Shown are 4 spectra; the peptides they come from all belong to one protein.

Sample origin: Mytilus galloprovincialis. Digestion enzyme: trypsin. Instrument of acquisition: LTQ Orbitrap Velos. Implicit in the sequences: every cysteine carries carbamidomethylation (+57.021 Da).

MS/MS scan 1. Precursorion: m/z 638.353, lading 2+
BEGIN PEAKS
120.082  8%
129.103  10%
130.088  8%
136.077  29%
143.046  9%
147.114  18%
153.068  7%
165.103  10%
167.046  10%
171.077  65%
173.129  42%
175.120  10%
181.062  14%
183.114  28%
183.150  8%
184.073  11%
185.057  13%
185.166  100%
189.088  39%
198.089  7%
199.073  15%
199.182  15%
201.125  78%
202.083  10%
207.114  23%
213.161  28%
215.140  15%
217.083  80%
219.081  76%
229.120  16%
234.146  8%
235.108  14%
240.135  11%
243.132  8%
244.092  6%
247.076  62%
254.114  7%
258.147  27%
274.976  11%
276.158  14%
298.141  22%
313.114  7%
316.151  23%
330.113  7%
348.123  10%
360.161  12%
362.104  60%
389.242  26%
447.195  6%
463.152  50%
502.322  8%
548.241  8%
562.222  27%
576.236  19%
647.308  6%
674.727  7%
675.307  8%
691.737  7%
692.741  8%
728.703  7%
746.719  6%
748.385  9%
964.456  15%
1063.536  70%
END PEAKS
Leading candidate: VIVTDMDIIEK [very high]
Fragment assignments:
m/z 129.10: y1-H2O
m/z 130.09: y1-NH3
m/z 147.11: y1
m/z 185.17: a2
m/z 213.16: b2
m/z 258.15: y2-H2O
m/z 276.16: y2
m/z 298.14: int VTD-H2O
m/z 316.15: int VTD
m/z 330.11: int TDM-H2O
m/z 348.12: int TDM
m/z 360.16: int MDI
m/z 362.10: int DMD
m/z 389.24: y3
m/z 447.20: int VTDM
m/z 463.15: int TDMD
m/z 502.32: y4
m/z 748.39: y6
m/z 964.46: y8
m/z 1063.54: y9

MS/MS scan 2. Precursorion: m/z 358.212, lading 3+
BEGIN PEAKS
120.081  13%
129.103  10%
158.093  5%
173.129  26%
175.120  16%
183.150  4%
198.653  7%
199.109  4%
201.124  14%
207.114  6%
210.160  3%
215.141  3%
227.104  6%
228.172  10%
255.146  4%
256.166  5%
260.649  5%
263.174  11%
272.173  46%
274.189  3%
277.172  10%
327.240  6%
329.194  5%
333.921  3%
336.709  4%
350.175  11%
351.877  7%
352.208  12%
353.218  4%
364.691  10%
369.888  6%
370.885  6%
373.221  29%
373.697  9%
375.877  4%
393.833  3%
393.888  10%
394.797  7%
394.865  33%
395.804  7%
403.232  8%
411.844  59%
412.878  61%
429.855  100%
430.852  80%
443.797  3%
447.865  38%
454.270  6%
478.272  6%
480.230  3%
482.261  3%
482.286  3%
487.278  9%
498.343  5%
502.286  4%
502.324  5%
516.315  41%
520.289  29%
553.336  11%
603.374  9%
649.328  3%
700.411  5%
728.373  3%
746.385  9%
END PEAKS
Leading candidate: VKVPEFTPR [very high]
Fragment assignments:
m/z 120.08: F immonium
m/z 158.09: y1-NH3
m/z 175.12: y1
m/z 210.16: b2-H2O
m/z 228.17: b2
m/z 255.15: y2-NH3
m/z 260.65: y4 2+
m/z 272.17: y2
m/z 277.17: b5 2+
m/z 327.24: b3
m/z 352.21: precursor-H2O 3+
m/z 364.69: y6-H2O 2+
m/z 373.22: y3
m/z 373.70: y6 2+
m/z 454.27: int KVPE
m/z 478.27: y8-H2O 2+
m/z 487.28: y8 2+
m/z 520.29: y4
m/z 553.34: b5
m/z 649.33: y5
m/z 700.41: b6
m/z 728.37: y6-H2O
m/z 746.39: y6

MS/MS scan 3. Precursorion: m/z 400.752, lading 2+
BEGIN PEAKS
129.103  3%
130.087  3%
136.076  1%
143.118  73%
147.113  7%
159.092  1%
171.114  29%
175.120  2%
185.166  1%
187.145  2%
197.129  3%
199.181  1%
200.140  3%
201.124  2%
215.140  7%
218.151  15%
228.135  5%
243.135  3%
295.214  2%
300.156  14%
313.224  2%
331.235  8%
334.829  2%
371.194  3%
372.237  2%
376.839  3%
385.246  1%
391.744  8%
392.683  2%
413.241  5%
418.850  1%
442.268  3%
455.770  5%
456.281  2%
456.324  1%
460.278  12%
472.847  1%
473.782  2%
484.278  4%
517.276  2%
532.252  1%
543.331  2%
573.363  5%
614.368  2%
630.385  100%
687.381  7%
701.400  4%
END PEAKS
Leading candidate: GLGIEIAK [very high]
Fragment assignments:
m/z 129.10: y1-H2O
m/z 130.09: y1-NH3
m/z 143.12: a2
m/z 147.11: y1
m/z 171.11: b2
m/z 200.14: a3
m/z 201.12: y2-NH3
m/z 215.14: int IE-CO
m/z 218.15: y2
m/z 228.14: b3
m/z 243.14: int IE
m/z 300.16: int GIE
m/z 313.22: y3-H2O
m/z 331.24: y3
m/z 372.24: y7 2+
m/z 391.74: precursor-H2O 2+
m/z 413.24: int LGIE
m/z 442.27: y4-H2O
m/z 460.28: y4
m/z 573.36: y5
m/z 630.39: y6

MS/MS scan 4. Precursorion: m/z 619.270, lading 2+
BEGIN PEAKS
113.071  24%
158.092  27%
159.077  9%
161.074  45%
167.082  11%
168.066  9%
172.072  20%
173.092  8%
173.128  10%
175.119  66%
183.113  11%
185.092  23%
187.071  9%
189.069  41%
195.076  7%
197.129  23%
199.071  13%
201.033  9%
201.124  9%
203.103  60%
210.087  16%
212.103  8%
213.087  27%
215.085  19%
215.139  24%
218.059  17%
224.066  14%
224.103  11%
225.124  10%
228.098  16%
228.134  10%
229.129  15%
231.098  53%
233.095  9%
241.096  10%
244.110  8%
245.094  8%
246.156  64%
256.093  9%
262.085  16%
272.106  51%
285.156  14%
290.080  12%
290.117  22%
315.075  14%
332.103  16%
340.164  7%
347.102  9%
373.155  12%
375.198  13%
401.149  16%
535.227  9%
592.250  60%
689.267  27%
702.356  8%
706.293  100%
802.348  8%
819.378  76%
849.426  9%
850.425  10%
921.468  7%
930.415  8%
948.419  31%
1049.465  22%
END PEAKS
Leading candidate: GMTELNGCEAR [very high]
Fragment assignments:
m/z 158.09: y1-NH3
m/z 161.07: a2
m/z 172.07: int NG
m/z 175.12: y1
m/z 189.07: b2
m/z 203.10: int TE-CO
m/z 213.09: int TE-H2O
m/z 215.09: int MT-H2O
m/z 218.06: int GC
m/z 228.13: int LN
m/z 229.13: y2-NH3
m/z 231.10: int TE
m/z 233.10: int MT
m/z 246.16: y2
m/z 262.09: int CE-CO
m/z 272.11: b3-H2O
m/z 285.16: int LNG
m/z 290.08: int CE
m/z 290.12: b3
m/z 332.10: int NGC
m/z 347.10: int GCE
m/z 375.20: y3
m/z 401.15: b4-H2O
m/z 535.23: y4
m/z 592.25: y5
m/z 689.27: y6-NH3
m/z 706.29: y6
m/z 802.35: y7-NH3
m/z 819.38: y7
m/z 930.42: y8-H2O
m/z 948.42: y8
m/z 1049.47: y9

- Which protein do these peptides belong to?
  E1 ubiquitin-activating enzyme (MGAL_10B049942, A0A8B6GA17).

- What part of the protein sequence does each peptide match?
  GLGIEIAK (96-103), GMTELNGCEAR (245-255), VIVTDMDIIEK (489-499), VKVPEFTPR (783-791).

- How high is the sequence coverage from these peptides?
  39 of 1045 residues; coverage 4%.